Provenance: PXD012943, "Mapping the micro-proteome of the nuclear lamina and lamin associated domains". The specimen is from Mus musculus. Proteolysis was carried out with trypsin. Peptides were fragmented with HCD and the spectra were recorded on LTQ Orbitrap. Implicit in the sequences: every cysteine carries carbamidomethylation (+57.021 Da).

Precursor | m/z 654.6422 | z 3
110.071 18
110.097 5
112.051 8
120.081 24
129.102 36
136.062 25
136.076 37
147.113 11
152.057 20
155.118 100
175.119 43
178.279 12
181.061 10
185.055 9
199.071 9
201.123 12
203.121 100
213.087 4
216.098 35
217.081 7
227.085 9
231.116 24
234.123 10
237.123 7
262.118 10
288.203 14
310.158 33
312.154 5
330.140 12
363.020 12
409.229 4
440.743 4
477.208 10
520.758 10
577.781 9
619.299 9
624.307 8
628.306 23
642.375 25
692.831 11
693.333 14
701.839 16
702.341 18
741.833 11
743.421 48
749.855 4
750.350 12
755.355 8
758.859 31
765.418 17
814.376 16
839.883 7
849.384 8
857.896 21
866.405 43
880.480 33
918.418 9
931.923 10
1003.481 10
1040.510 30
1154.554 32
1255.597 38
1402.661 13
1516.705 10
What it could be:
1. VMSQNFTNCHTK[Biotin]IR [0.90]
Precursor mass error: -1.1 ppm; Explained intensity: 63%; Bond coverage: 12 of 13; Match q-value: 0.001; Species: Mus musculus; Measured neutral mass: 1960.905 Da
Annotation:
110.071: imm(H)
120.081: imm(F)
175.119: y(1)
203.121: a(2)
216.098: SQ internal
231.116: b(2)
234.123: NF-CO internal
262.118: NF internal
288.203: y(2)
330.140: SQN internal
440.743: y(5)++
477.208: SQNF internal
520.758: y(6)++
577.781: y(7)++
619.299: y(8)-H2O++
628.306: y(8)++
642.375: y(3)
692.831: y(9)-H2O++
693.333: y(9)-H2O++ isotope
701.839: y(9)++
702.341: y(9)++ isotope
743.421: y(4)
749.855: y(10)-H2O++
750.350: y(10)-NH3++
758.859: y(10)++
814.376: y(11)-NH3++
857.896: y(12)-NH3++
866.405: y(12)++
880.480: y(5)
931.923: y(13)++
1040.510: y(6)
1154.554: y(7)
1255.597: y(8)
1402.661: y(9)
1516.705: y(10)